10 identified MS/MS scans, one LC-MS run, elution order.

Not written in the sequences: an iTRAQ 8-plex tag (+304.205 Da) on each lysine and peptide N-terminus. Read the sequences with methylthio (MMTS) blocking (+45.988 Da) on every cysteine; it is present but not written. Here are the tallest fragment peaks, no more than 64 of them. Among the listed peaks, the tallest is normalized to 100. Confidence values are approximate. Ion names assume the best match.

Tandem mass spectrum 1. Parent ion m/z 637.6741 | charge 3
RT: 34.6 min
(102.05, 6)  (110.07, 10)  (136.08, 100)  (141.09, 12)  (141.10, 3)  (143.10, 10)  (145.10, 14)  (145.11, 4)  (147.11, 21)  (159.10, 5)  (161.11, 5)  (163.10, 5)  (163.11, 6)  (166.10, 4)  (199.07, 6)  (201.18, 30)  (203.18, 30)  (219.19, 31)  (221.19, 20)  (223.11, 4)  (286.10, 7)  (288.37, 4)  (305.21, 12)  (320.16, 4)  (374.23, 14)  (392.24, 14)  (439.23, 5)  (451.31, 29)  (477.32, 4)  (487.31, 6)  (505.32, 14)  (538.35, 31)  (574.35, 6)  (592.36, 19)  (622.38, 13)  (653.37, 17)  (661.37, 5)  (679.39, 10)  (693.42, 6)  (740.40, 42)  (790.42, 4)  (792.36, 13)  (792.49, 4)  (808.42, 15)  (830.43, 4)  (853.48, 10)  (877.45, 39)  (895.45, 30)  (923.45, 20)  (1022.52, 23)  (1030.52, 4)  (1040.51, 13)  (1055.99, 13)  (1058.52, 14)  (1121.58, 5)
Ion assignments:
451.31,y1 +K
538.35,y2 +S
653.37,y3 +D
740.40,y4 +S
853.48,y5 +I
392.24,b1 +S
505.32,b2 +L
592.36,b3 +S
679.39,b4 +S
808.42,b5 +E
895.45,b6 +S
1058.52,b7 +Y
487.31,b2-H2O
574.35,b3-H2O
661.37,b4-H2O
790.42,b5-H2O
877.45,b6-H2O
1040.51,b7-H2O
477.32,a2
1030.52,a7
102.05,immonium E
136.08,immonium Y
305.21,tag ion
Likeliest peptide: SLSSESYISDSK - 0.99
Formula: C68[13C]14H135N19[15N]2O30
Precursor error: -4.7 ppm
Bond coverage: 11 of 11

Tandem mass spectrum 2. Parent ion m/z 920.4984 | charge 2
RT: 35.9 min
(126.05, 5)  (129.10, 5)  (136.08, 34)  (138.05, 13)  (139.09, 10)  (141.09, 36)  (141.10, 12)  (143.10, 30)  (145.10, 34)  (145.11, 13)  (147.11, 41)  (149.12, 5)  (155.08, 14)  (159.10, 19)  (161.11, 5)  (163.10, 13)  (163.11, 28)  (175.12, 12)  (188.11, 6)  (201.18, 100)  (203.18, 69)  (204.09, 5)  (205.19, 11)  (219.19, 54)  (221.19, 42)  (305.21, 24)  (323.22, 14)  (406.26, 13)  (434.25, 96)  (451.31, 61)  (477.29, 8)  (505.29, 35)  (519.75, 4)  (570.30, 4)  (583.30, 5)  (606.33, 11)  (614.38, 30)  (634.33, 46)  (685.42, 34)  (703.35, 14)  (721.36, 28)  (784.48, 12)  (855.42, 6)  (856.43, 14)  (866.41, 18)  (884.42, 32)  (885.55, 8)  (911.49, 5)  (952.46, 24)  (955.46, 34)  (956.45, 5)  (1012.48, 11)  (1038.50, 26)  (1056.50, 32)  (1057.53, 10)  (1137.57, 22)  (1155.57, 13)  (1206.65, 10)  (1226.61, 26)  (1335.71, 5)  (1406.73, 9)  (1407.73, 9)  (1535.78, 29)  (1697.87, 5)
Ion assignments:
451.31,y1 +K
614.38,y2 +Y
685.42,y3 +A
784.48,y4 +V
1206.65,y8
1335.71,y9 +E
1406.73,y10 +A
434.25,b1 +E
505.29,b2 +A
634.33,b3 +E
721.36,b4 +S
884.42,b5 +Y
955.46,b6 +A
1056.50,b7 +T
1155.57,b8 +V
1226.61,b9 +A
703.35,b4-H2O
866.41,b5-H2O
1038.50,b7-H2O
1137.57,b8-H2O
406.26,a1
477.29,a2
606.33,a3
856.43,a5
911.49,prec-H2O 2+
136.08,immonium Y
1407.73,y10 isotope
Likeliest peptide: EAESYATVAYK - 0.99
Formula: C69[13C]14H130N18[15N]2O26
Precursor error: -2.9 ppm
Bond coverage: 10 of 10

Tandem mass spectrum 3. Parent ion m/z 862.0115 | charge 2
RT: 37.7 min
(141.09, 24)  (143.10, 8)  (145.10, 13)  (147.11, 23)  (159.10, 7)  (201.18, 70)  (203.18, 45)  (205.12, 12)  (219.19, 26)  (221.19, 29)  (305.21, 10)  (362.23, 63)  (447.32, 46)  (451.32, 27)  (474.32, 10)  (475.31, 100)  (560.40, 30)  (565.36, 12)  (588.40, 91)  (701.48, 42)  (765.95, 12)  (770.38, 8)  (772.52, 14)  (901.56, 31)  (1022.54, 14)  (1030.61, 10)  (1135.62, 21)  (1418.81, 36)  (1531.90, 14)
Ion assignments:
451.32,y1 +K
565.36,y2 +N
1022.54,y6
1135.62,y7 +I
362.23,b1 +G
475.31,b2 +L
588.40,b3 +I
701.48,b4 +I
772.52,b5 +A
901.56,b6 +E
1030.61,b7 +E
447.32,a2
560.40,a3
305.21,tag ion
Likeliest peptide: GLIIAEEQNK - 0.99
Formula: C62[13C]14H131N19[15N]2O23
Precursor error: -3.1 ppm
Bond coverage: 9 of 9

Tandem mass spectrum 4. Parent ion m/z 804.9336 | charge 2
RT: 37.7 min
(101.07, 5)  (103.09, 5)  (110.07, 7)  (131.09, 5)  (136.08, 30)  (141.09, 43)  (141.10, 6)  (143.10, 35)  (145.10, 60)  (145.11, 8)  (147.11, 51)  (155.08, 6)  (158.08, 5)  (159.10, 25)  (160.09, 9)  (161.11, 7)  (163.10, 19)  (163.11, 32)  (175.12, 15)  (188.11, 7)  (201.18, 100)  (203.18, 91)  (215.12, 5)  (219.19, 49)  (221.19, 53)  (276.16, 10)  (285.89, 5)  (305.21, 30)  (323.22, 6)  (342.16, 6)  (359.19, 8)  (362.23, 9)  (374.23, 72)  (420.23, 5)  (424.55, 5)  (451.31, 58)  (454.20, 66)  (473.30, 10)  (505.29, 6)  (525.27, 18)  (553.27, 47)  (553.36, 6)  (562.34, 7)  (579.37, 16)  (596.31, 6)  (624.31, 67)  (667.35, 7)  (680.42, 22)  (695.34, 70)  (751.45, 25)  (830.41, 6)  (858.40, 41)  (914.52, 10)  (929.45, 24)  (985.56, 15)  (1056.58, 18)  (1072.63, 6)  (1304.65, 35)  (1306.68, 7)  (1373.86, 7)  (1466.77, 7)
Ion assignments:
451.31,y1 +K
579.37,y2 +Q
680.42,y3 +T
751.45,y4 +A
914.52,y5 +Y
985.56,y6 +A
1056.58,y7 +A
454.20,b1 +C
553.27,b2 +V
624.31,b3 +A
695.34,b4 +A
858.40,b5 +Y
929.45,b6 +A
562.34,y2-NH3
525.27,a2
596.31,a3
667.35,a4
830.41,a5
136.08,immonium Y
305.21,tag ion
Likeliest peptide: CVAAYATQK - 0.99
Formula: C56[13C]14H117N17[15N]2O19S2
Precursor error: -6.1 ppm
Bond coverage: 8 of 8

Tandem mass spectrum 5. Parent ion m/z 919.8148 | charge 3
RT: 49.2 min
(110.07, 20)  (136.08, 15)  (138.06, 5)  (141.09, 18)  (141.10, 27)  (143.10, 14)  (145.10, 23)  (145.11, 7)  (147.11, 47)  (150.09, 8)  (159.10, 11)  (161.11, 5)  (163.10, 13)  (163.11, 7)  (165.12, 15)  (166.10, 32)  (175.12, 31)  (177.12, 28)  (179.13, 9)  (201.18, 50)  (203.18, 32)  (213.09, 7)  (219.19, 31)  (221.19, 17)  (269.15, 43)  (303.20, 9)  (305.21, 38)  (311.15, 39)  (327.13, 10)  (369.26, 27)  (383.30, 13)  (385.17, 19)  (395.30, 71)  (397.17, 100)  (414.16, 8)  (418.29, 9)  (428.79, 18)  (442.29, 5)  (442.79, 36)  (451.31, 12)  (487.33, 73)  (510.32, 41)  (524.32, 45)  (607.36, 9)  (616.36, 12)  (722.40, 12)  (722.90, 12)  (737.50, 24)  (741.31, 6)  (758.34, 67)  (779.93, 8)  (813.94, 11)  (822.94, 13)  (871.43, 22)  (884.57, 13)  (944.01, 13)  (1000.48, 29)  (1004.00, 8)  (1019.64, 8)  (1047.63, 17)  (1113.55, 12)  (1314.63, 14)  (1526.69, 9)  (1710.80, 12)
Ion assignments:
175.12,y1 +R
758.34,y6
871.43,y7 +I
1000.48,y8 +E
1113.55,y9 +I
1314.63,y11 +NS
1526.69,y13 +PD
1710.80,y15 +PS
737.50,b1 +K
369.26,b1 2+
884.57,b2 +F
442.79,b2 2+
1047.63,b3 +Y
524.32,b3 2+
616.36,b5 2+ +PS
722.40,b7 2+ +PD
822.94,b9 2+ +NS
944.01,b11 2+ +IE
741.31,y6-NH3
607.36,b5-H2O 2+
813.94,b9-H2O 2+
1019.64,a3
327.13,int PDN
397.17,int PSPD
414.16,int SPDN
110.07,immonium H
136.08,immonium Y
305.21,tag ion
722.90,b7 2+ isotope
Likeliest peptide: KFYPSPDNSIEIPMMSHR - 0.99
Formula: C109[13C]14H193N31[15N]2O34S2
Precursor error: -0.5 ppm
Bond coverage: 10 of 17

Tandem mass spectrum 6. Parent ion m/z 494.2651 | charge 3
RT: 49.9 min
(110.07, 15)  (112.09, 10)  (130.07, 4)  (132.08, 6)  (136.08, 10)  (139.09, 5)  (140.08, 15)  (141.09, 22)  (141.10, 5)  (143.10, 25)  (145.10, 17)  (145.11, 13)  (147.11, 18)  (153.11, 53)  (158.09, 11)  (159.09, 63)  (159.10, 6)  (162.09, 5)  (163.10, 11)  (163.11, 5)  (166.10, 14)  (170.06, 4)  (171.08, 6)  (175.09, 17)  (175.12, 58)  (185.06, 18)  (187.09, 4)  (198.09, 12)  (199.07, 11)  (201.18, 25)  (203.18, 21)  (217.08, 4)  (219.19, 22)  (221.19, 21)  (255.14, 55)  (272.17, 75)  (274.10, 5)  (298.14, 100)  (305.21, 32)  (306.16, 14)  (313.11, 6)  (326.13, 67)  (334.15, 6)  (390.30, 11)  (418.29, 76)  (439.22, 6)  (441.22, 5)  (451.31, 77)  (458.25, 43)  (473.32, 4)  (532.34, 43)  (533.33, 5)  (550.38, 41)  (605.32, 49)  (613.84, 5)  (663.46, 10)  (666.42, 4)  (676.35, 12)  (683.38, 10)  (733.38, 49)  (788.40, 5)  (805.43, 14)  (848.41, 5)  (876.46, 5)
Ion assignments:
175.12,y1 +R
272.17,y2 +P
458.25,y3 +W
605.32,y4 +F
676.35,y5 +A
733.38,y6 +G
848.41,y7 +D
418.29,b1 +L
532.34,b2 +N
805.43,b5 +TDG
876.46,b6 +A
158.09,y1-NH3
255.14,y2-NH3
441.22,y3-NH3
788.40,b5-NH3
390.30,a1
199.07,int TD-H2O
217.08,int TD
274.10,int TDG
306.16,int FW-CO
334.15,int FW
112.09,immonium R-NH3
159.09,immonium W
305.21,tag ion
Likeliest peptide: LNTDGAFWPR - 0.99
Formula: C61[13C]7H101N18[15N]O18
Precursor error: -2.9 ppm
Bond coverage: 9 of 9

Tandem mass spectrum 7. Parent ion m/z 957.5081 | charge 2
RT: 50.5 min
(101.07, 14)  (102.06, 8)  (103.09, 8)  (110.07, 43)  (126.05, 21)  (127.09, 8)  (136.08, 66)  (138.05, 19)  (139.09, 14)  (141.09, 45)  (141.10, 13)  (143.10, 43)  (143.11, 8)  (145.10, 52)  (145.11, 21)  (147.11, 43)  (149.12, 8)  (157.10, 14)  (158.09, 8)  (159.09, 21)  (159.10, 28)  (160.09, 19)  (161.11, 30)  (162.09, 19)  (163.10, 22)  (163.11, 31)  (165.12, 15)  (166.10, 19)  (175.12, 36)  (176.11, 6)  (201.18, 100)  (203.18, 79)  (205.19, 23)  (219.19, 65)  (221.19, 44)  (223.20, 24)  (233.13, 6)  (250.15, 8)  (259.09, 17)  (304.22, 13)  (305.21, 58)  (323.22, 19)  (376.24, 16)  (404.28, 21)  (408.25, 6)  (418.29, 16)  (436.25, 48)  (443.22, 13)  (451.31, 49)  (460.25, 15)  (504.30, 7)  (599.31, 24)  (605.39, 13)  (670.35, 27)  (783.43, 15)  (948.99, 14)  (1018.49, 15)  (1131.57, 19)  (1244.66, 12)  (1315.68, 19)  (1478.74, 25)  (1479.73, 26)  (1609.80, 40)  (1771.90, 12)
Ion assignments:
175.12,y1 +R
460.25,y4 +PST
1018.49,y9
1131.57,y10 +L
1244.66,y11 +L
1315.68,y12 +A
1478.74,y13 +Y
436.25,b1 +M
599.31,b2 +Y
670.35,b3 +A
783.43,b4 +L
158.09,y1-NH3
443.22,y4-NH3
408.25,a1
948.99,prec-NH3 2+
101.07,immonium Q
136.08,immonium Y
Likeliest peptide: MYALLNQQTSPSTR - 0.99
Formula: C75[13C]7H136N23[15N]O26S
Precursor error: +1.7 ppm
Bond coverage: 7 of 13

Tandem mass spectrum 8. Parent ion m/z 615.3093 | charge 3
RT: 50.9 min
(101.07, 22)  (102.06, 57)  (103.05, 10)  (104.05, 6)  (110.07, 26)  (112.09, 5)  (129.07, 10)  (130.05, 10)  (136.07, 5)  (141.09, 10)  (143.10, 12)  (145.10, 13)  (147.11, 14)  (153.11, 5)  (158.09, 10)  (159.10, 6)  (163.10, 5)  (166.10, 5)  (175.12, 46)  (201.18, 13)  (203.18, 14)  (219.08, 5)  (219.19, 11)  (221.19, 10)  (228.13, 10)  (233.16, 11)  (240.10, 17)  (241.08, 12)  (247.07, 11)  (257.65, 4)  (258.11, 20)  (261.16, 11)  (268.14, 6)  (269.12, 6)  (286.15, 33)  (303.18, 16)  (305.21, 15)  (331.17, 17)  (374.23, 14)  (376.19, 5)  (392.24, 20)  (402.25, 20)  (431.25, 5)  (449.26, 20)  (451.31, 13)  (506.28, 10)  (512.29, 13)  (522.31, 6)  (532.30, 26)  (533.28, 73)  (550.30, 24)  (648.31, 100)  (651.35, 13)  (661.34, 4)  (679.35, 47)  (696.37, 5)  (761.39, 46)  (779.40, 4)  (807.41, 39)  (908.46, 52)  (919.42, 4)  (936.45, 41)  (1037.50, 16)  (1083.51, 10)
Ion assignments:
175.12,y1 +R
303.18,y2 +Q
402.25,y3 +V
533.28,y4 +M
648.31,y5 +D
761.39,y6 +I
908.46,y7 +F
1037.50,y8 +E
392.24,b1 +S
449.26,b2 +G
550.30,b3 +T
679.35,b4 +E
807.41,b5 +Q
936.45,b6 +E
1083.51,b7 +F
158.09,y1-NH3
286.15,y2-NH3
431.25,b2-H2O
532.30,b3-H2O
661.34,b4-H2O
919.42,b6-NH3
522.31,a3
219.08,int DM-CO
228.13,int VQ
233.16,int FI-CO
240.10,int EQ-H2O
247.07,int DM
258.11,int EQ
261.16,int FI
376.19,int FID
101.07,immonium Q
102.06,immonium E
104.05,immonium M
112.09,immonium R-NH3
Likeliest peptide: SGTEQEFIDMVQR - 0.99
Formula: C71[13C]7H126N21[15N]O27S
Precursor error: -1.5 ppm
Bond coverage: 12 of 12

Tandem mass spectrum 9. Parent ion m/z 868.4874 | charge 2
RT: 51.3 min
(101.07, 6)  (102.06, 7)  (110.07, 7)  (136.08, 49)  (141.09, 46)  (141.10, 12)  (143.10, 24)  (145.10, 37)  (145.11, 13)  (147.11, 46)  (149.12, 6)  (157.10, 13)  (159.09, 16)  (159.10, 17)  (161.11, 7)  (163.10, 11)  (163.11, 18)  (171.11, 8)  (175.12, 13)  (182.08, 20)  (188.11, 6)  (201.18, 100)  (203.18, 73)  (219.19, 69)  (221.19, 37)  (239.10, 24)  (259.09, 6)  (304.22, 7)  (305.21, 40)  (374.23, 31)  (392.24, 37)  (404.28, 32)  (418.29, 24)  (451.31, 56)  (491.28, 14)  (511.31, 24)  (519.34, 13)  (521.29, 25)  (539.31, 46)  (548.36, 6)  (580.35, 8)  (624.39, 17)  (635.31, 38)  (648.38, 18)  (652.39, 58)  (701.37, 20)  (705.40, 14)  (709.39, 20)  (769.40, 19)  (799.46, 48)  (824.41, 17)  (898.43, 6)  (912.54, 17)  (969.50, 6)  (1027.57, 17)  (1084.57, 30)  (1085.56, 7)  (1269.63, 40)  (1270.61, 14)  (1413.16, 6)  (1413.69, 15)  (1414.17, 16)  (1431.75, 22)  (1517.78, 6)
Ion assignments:
451.31,y1 +K
580.35,y2 +E
709.39,y3 +E
824.41,y4 +D
1084.57,y6 +FI
392.24,b1 +S
539.31,b2 +F
652.39,b3 +I
799.46,b4 +F
912.54,b5 +I
1027.57,b6 +D
511.31,a2
624.39,a3
102.06,immonium E
305.21,tag ion
Likeliest peptide: SFIFIDEEK - 0.99
Formula: C67[13C]14H126N16[15N]2O23
Precursor error: -2.9 ppm
Bond coverage: 8 of 8

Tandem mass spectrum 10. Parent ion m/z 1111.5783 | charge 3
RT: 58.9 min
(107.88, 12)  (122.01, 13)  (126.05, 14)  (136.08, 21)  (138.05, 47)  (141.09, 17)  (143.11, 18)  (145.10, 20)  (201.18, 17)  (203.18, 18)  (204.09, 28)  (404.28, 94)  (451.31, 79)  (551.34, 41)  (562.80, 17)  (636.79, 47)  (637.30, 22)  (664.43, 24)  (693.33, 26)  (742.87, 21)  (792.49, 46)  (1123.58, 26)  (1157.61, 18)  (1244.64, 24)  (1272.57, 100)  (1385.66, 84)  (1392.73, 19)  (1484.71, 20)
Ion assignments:
451.31,y1 +K
1157.61,y7
1244.64,y8 +S
404.28,b1 +V
551.34,b2 +F
664.43,b3 +L
792.49,b4 +Q
1123.58,b7 +DTD
1272.57,b8 +C
1385.66,b9 +L
1484.71,b10 +V
136.08,immonium Y
Likeliest peptide: VFLQDTDCLVSSAVLFSYSDVLEK - 0.90
Formula: C136[13C]14H238N32[15N]2O46S2
Precursor error: -1.5 ppm
Bond coverage: 11 of 23

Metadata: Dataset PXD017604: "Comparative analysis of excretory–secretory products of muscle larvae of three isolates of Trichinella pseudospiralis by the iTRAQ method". The specimen is from Trichinella pseudospiralis. Excretory-secretory products of muscle larvae from three geographic isolates of Trichinella pseudospiralis (Russia, USA, Australia) were compared by iTRAQ-based quantitative proteomics. Each isolate was labelled with two iTRAQ channels, and all six were pooled, so every run holds all isolates. Experimental condition: material: excretory-secretory products of muscle larvae; time: muscle larva stage; isolates mixed: USA, Australia, Russia (2 channels each). Digestion of the proteins employed trypsin. Acquisition was done on Q Exactive.